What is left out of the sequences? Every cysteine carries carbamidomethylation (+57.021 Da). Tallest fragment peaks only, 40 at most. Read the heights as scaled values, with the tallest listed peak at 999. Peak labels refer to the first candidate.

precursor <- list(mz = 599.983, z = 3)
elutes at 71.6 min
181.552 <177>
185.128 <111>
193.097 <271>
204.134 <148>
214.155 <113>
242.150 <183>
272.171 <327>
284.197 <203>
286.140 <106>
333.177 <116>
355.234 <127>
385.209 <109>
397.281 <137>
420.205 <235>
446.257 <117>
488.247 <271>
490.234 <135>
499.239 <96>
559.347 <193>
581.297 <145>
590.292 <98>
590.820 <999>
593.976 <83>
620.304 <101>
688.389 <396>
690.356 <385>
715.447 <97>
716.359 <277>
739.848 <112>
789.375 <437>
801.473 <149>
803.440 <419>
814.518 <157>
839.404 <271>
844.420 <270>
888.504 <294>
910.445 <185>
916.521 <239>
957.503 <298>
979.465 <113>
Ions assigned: -
Proposed peptide: not identified
Neutral mass: 1796.927 Da

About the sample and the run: Species: Mus musculus. Digestion: trypsin. The measurements used LTQ Orbitrap Elite as the mass spectrometer and HCD for fragmentation.